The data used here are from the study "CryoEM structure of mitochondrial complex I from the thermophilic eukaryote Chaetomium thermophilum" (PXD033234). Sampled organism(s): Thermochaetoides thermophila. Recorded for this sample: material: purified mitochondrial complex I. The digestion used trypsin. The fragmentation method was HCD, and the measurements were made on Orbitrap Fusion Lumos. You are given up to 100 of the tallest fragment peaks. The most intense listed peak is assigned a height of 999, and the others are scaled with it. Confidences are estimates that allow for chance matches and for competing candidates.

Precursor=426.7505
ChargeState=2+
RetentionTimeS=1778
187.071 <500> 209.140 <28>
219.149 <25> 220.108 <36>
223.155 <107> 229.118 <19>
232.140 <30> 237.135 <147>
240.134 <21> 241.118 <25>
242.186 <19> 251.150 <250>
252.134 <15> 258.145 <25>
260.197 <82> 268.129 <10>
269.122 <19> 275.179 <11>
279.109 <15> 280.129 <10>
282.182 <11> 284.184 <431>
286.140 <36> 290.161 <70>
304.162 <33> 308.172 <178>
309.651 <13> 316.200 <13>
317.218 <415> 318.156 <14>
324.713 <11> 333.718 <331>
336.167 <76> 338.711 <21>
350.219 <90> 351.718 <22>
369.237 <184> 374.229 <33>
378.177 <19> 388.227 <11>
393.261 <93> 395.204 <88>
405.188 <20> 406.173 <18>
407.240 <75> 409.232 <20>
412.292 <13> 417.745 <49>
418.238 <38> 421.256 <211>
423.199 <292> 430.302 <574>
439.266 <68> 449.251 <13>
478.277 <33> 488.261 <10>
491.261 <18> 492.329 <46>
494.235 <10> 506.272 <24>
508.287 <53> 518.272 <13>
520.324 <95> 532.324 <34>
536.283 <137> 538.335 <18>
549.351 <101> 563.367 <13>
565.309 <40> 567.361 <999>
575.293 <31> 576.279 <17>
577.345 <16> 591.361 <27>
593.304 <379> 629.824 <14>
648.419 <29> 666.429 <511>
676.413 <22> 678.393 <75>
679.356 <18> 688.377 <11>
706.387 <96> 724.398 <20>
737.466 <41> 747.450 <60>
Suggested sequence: DAVHLGLK
Certainty: 0.99
Close rivals: none
Mods: none; Molecular formula: C38H65N11O11; Theoretical neutral mass: 851.4865 Da; Cleavages seen: 7 of 7; Taxon: Chaetomium thermophilum; Residues whose order the peaks leave open: none
Assignments:
* 187.071 = b2
* 209.140 = int(VH-CO)
* 223.155 = int(HL-CO)
* 237.135 = int(VH)
* 242.186 = y2-H2O
* 251.150 = int(HL)
* 258.145 = a3
* 260.197 = y2
* 268.129 = b3-H2O
* 284.184 = y5(2+)
* 286.140 = b3
* 308.172 = int(AVH)
* 317.218 = y3
* 333.718 = y6(2+)
* 350.219 = int(VHL)
* 369.237 = y7(2+)
* 395.204 = a4
* 405.188 = b4-H2O
* 407.240 = int(VHLG)
* 412.292 = y4-H2O
* 417.745 = precursor-H2O(2+)
* 418.238 = precursor-NH3(2+)
* 421.256 = int(AVHL)
* 423.199 = b4
* 430.302 = y4
* 508.287 = a5
* 518.272 = b5-H2O
* 536.283 = b5
* 565.309 = a6
* 567.361 = y5
* 575.293 = b6-H2O
* 593.304 = b6
* 666.429 = y6
* 678.393 = a7
* 688.377 = b7-H2O
* 706.387 = b7
* 737.466 = y7